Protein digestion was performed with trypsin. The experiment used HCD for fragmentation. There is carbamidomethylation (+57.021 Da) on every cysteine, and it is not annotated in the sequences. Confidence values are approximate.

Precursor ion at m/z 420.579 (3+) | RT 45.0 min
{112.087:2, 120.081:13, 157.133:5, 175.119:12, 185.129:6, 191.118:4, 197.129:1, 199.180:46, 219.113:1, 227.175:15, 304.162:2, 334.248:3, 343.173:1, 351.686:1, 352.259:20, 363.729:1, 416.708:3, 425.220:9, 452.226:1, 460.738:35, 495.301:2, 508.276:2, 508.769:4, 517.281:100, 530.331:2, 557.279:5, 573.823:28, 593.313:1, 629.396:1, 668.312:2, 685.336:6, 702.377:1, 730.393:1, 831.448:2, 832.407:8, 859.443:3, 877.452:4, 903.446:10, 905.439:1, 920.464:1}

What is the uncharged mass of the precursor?
Using (m/z − 1.00728) × 3, the mass is 1258.715 Da.

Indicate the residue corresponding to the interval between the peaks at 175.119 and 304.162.
It works out to 129.043, which fits glutamate (E) (residue mass 129.043).

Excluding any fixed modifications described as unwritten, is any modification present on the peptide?
None.

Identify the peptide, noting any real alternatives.
LLIAFQNRER 99%

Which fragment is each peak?
517.28 → y8^2
199.18 → a2
460.74 → y7^2
573.82 → y9^2
227.18 → b2
120.08 → Imm-F
175.12 → y1
903.45 → y7-NH3
425.22 → y6^2
832.41 → y6-NH3
185.13 → int IA
685.34 → y5-NH3
157.13 → int IA-CO
557.28 → y4-NH3
508.77 → y8-NH3^2
191.12 → int AF-CO
416.71 → y6-NH3^2
112.09 → Imm-R-NH3
508.28 → y8-H2O^2
304.16 → y2
351.69 → y5^2
452.23 → y7-NH3^2
219.11 → int AF
920.46 → y7
343.17 → y5-NH3^2

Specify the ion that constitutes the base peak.
The peak at m/z 517.281 is y8^2: the last 8 residues (IAFQNRER), charge 2+.

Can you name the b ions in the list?
b2.

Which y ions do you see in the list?
y1, y2, y5, y6, y7, y8 and y9.